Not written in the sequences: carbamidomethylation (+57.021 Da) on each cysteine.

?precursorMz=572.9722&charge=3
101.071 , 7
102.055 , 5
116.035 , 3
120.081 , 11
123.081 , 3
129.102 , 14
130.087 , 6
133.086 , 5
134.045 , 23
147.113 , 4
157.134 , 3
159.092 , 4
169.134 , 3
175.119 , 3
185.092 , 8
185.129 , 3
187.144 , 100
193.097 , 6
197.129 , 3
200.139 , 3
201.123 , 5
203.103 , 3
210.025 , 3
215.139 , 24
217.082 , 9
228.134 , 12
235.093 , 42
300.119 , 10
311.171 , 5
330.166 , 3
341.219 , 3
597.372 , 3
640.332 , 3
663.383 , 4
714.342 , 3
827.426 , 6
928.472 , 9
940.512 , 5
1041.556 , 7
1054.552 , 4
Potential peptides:
1) TIDDLKNQILNLTTD | 90%
Mods: none
Chemical formula: C73H125N19O28
Theoretical neutral mass: 1715.8941 Da
Intensity explained: 68%
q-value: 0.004
From protein: Keratin, type I cytoskeletal 10 (KRT10, P13645)
Residues: 202-216
Observed mass: 1715.895 Da
Cleavage: one end was not made by the enzyme
Stretches of unproven order: T1-I2, D4-Q8, L10-T13
Assigned peaks: imm Q 101.071, y1-H2O 116.035, y1 134.045, TT-H2O internal 185.092, a2 187.144, b2-H2O 197.129, LN-CO internal 200.139, TT internal 203.103, b2 215.139, y2-H2O 217.082, LN internal 228.134, y2 235.093, b3 330.166, ILN internal 341.219, b8 928.472, b9 1041.556

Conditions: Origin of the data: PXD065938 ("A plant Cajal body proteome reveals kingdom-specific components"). Origin (species): Nicotiana benthamiana. For digestion, trypsin was used. These are deconvoluted peaks, so an ion of higher charge, the precursor included, can appear at its 1+ m/z.